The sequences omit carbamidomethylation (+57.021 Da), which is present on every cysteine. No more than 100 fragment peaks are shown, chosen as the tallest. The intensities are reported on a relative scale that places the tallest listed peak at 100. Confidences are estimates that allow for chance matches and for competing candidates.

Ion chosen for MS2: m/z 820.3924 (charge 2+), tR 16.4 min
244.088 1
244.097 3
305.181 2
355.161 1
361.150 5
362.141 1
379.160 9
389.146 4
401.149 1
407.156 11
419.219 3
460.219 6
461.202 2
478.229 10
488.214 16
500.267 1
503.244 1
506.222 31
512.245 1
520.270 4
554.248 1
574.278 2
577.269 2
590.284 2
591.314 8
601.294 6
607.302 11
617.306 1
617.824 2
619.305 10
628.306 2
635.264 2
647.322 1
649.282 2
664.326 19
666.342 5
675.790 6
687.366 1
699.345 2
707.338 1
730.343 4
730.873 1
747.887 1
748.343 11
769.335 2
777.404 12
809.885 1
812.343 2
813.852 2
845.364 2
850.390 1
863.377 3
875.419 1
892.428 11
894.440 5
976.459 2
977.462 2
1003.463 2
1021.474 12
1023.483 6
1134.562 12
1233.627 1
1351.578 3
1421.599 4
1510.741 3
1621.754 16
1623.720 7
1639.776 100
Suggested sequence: EGGYVLEDLGSTNGTK (confidence 99%)
Mods: none | Elemental formula: C69H110N18O28 | Calculated mass: 1638.7737 Da | Explained intensity: 76% | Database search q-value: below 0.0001 | Protein's organism: Akkermansia muciniphila
Annotation: 305.18 y3 | 419.22 y4 | 520.27 y5 | 607.30 y6 | 664.33 y7 | 777.40 y8 | 892.43 y9 | 1021.47 y10 | 1134.56 y11 | 1233.63 y12 | 1510.74 y15 | 244.10 b3 | 407.16 b4 | 506.22 b5 | 619.31 b6 | 748.34 b7 | 863.38 b8 | 976.46 b9 | 503.24 y5-17 | 590.28 y6-17 | 875.42 y9-17 | 1003.46 y10-18 | 389.15 b4-18 | 488.21 b5-18 | 601.29 b6-18 | 730.34 b7-18 | 845.36 b8-18 | 379.16 a4 | 478.23 a5 | 591.31 a6 | 1639.78 precursor | 977.46 b9 M+1

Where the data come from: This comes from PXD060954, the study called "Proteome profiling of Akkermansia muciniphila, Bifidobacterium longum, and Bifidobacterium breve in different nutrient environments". Sample species: Akkermansia muciniphila ATCC BAA-835. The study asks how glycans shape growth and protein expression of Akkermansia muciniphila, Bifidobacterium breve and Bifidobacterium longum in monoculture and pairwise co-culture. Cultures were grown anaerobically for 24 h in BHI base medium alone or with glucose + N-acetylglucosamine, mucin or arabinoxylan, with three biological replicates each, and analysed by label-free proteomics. The proteins underwent trypsin digestion. These spectra were measured on timsTOF Pro.